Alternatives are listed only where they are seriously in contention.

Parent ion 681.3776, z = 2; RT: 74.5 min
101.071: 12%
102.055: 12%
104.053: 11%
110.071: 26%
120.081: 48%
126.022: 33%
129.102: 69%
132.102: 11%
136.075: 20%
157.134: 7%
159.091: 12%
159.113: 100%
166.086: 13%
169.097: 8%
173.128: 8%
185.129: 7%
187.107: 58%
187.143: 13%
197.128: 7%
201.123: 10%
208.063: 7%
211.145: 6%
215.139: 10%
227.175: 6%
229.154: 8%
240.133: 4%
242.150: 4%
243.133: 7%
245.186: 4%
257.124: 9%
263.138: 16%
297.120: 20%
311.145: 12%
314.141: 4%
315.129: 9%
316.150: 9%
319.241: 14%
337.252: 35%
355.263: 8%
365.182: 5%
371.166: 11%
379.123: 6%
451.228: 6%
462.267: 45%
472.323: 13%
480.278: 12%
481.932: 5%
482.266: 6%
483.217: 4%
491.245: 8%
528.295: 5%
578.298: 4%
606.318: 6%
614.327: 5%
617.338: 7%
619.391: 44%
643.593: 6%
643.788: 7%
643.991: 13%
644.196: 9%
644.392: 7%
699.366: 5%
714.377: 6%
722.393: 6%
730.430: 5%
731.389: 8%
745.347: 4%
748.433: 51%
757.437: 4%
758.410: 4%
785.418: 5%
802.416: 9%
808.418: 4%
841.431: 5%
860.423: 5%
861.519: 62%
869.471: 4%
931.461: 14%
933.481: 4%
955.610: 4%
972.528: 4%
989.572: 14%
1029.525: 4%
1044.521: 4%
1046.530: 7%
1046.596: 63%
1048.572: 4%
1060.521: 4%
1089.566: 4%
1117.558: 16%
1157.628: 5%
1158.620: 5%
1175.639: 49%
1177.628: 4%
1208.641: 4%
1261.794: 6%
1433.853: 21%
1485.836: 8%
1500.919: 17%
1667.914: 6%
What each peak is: 159.113 is a2, 1046.596 is y9, 861.519 is y7, 187.107 is b2, 748.433 is y6, 1175.639 is y10, 120.081 is Imm-F, 619.391 is y5, 297.120 is internal EGQ-H2O, 1117.558 is b10, 989.572 is y8, 472.323 is y4, 101.071 is Imm-Q, 102.055 is Imm-E, 132.102 is y1, 215.139 is internal LE-CO, 316.150 is b3, 315.129 is internal EGQ, 169.097 is b2-H2O, 243.133 is internal LE, 185.129 is internal AL, 157.134 is internal AL-CO, 1046.530 is b9, 227.175 is y2-H2O, 1158.620 is y10-NH3, 730.430 is y6-H2O, 1157.628 is y10-H2O, 245.186 is y2, 1089.566 is a10, 483.217 is b5-H2O, 242.150 is internal QL
Peptide: SVEGQLEFRALL [firm]
Calculated mass: 1360.7351 Da; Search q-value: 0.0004

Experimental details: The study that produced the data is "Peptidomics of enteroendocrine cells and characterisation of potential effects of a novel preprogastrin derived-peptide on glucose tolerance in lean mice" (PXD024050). Sample species: Mus musculus. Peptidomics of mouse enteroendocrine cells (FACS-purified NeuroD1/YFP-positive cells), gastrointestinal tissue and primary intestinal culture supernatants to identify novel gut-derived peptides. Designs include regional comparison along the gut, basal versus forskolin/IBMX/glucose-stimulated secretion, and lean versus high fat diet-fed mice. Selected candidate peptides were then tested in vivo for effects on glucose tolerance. No protease step here; the peptides were measured undigested. The mass spectrometer used for acquisition was Q Exactive.